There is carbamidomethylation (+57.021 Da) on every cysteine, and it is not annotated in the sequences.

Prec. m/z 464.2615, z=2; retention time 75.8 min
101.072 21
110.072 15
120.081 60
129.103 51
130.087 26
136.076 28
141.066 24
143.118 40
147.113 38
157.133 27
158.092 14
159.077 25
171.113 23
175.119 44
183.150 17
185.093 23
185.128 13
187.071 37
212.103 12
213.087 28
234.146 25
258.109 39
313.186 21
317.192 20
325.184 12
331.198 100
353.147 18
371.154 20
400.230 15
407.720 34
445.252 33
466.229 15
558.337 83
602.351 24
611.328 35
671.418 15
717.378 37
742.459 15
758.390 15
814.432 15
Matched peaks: 147.113 -> y1, 234.146 -> y2, 331.198 -> y3, 602.351 -> y6, 717.378 -> y7, 814.432 -> y8, 407.720 -> y8++, 129.103 -> y1-H2O, 130.087 -> y1-NH3, 313.186 -> y3-H2O, 466.229 -> b5-H2O, 183.150 -> a2, 371.154 -> internal PDGT
Candidate peptides:
  LPDGTIPSK (secure)
Formula: C41H70N10O14; Calculated mass: 926.5073 Da; Precursor mass error: +1.2 ppm; Explained intensity: 37%; Backbone bonds with an ion: 6 of 8; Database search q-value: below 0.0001; Source protein: Periplasmic nitrate reductase (napA, Q7WIQ1); Residues: 449-457; Neutral mass: 926.508 Da

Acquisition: The origin of the sample is Bordetella bronchiseptica. Recorded for this sample: material: cells; medium: Stainer-Scholte medium. Proteolysis was carried out with trypsin. Source instrument: Q Exactive.